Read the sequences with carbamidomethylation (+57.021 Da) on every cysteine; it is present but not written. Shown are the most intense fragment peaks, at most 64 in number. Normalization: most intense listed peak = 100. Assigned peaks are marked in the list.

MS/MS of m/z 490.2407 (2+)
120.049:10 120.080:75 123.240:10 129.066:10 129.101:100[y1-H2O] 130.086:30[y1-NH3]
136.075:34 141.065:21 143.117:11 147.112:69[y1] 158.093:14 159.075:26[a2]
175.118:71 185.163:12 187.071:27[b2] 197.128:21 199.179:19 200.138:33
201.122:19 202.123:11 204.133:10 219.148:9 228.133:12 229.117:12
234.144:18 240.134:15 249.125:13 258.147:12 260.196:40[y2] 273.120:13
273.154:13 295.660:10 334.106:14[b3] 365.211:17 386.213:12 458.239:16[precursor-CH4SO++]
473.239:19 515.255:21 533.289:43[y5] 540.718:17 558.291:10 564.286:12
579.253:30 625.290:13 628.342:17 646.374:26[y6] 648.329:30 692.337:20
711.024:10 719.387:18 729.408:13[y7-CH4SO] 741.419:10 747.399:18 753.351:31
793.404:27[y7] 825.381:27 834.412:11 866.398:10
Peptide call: GEM(ox)LSGELK - 99%
Formula: C40H70N10O16S; Backbone bonds with an ion: 5 of 8; Species: Caenorhabditis elegans; Neutral mass: 978.467 Da

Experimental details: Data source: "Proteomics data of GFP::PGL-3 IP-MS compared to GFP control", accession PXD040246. The sample originates from Caenorhabditis elegans. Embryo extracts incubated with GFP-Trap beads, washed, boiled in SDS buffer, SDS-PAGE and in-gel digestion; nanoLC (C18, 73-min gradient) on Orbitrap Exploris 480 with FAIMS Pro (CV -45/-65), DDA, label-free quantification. Recorded for this sample: material: embryos; treatment: heat stress (26 °C); extract: GFP-Trap immunoprecipitation. The protease used was trypsin. MS/MS on Orbitrap Exploris 480, fragmentation by HCD.